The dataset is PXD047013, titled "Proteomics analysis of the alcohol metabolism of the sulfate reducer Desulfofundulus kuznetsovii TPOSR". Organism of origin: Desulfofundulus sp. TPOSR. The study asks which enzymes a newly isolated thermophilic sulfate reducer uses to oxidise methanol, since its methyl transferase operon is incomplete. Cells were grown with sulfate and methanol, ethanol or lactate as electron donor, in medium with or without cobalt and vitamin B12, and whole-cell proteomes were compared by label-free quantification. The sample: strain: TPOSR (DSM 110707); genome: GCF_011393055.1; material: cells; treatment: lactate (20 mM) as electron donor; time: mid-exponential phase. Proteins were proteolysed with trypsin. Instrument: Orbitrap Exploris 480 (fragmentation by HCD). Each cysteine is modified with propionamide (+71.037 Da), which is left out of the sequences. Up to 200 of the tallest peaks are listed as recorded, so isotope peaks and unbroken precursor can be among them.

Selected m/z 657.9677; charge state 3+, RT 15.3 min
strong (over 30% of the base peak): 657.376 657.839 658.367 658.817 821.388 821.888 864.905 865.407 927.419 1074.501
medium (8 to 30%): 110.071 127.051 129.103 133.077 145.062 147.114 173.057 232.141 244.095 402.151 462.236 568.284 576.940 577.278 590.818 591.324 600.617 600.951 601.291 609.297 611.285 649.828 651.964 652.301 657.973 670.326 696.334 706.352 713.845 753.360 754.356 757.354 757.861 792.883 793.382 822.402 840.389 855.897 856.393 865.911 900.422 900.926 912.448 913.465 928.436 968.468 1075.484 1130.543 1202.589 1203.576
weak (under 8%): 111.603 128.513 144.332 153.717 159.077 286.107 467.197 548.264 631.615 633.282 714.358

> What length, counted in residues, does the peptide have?
20 residues in total.

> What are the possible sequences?
GDASGASSHKFSSGSFTEGR [99%]

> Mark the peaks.
y2	232.141
y4	462.236
y5	609.297
y6	696.334
y7	753.360
y8	840.389
y9	927.419
y10	1074.501
y11	1202.589
y12²⁺	670.326
y13²⁺	713.845
y14²⁺	757.354
y15²⁺	792.883
y16²⁺	821.388
y17²⁺	864.905
y17³⁺	576.940
y18²⁺	900.422
y18³⁺	600.617
b2	173.057
b3	244.095
y17-H2O²⁺	855.897
a2	145.062
prec-H2O³⁺	651.964
prec³⁺	657.973
int(AS)	159.077
Imm-H	110.071
y17³⁺ isotope	577.278
y18³⁺ isotope	600.951
prec-H2O³⁺ isotope	652.301
y7 isotope	754.356
y14²⁺ isotope	757.861
y15²⁺ isotope	793.382
y16²⁺ isotope	821.888
y17-H2O²⁺ isotope	856.393
y17²⁺ isotope	865.407
y17²⁺ 2nd isotope	865.911
y18²⁺ isotope	900.926